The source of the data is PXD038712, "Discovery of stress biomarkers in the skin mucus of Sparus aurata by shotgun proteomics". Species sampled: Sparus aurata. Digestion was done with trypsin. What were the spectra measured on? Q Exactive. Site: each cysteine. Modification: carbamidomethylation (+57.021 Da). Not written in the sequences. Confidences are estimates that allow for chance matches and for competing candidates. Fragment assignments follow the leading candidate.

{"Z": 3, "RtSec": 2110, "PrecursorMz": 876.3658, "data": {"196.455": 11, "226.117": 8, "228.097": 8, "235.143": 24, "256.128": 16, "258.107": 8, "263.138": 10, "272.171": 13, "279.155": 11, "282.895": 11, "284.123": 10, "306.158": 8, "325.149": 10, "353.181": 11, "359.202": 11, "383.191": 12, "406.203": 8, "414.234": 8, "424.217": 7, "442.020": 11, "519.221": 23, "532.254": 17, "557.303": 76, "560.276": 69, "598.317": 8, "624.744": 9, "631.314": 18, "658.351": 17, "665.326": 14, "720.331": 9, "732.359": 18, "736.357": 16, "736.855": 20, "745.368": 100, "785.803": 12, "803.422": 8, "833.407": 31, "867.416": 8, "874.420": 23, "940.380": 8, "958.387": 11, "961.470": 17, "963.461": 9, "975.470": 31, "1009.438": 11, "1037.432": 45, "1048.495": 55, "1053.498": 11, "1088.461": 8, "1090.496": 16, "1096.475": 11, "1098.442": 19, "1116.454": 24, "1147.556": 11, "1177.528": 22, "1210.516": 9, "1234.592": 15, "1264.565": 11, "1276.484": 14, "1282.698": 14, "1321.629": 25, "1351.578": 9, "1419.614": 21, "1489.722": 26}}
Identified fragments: 272.171 y2 +PR | 359.202 y3 +S | 557.303 y5 +PT | 279.155 y5^2 | 658.351 y6 +T | 874.420 y8 +ES | 975.470 y9 +T | 1090.496 y10 +D | 1177.528 y11 +S | 1264.565 y12 +S | 958.387 b8 | 1116.454 b10 +SA | 1276.484 b11 +C | 353.181 b3-H2O | 940.380 b8-H2O | 1098.442 b10-H2O | 1088.461 a10 | 383.191 PTSP internal
Call: ELQYHGDDSACSSSDTESTPTSPR
Certainty: 99%
Also possible: none
Molecular formula: C104H159N31O47S
Monoisotopic mass: 2626.0725 Da
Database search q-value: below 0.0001
Neutral mass: 2626.076 Da
Order not fixed by the main ion series: E1-D8, S9-A10, E17-S18, P20-T21, P23-R24